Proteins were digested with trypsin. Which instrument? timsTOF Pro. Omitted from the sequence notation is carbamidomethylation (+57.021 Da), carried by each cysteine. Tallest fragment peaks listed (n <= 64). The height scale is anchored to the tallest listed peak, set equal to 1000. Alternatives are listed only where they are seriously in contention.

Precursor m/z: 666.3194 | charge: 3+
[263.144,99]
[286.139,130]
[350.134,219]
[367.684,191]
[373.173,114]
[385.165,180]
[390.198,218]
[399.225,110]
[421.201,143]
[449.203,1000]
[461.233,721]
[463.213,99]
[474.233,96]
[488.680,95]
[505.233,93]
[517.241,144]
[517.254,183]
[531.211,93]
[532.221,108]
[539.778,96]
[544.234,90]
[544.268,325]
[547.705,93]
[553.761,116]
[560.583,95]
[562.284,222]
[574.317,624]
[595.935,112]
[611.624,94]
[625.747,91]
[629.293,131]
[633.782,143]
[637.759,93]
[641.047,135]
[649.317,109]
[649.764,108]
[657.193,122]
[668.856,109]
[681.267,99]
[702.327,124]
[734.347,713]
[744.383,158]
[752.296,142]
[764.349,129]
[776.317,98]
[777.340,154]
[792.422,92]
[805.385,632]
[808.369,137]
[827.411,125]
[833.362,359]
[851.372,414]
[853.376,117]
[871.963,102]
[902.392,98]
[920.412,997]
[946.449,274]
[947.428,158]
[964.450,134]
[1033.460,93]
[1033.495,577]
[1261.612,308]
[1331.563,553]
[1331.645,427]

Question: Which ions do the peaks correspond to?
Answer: b4 (449.203) | y8 (920.412) | y4 (461.233) | y6 (734.347) | y7 (805.385) | y5 (574.317) | y9 (1033.495) | b8 (851.372) | b8-H2O (833.362) | b5-H2O (544.268) | b9-H2O (946.449) | b5 (562.284) | internal ADY (350.134) | y3 (390.198) | y9²⁺ (517.254) | b9 (964.450) | b3 (286.139) | b7 (764.349) | y3-NH3 (373.173) | b6 (649.317) | y8-H2O (902.392)

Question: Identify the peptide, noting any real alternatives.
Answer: VADYISDSILDACLAQDK (0.99)

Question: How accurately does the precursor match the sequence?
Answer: Theoretical m/z = 666.3226, thus error = -4.8 ppm.

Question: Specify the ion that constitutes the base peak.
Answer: For m/z 449.203, the assignment is b4: the first 4 residues (VADY), charge 1+.

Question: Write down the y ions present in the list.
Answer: y3, y4, y5, y6, y7, y8 and y9.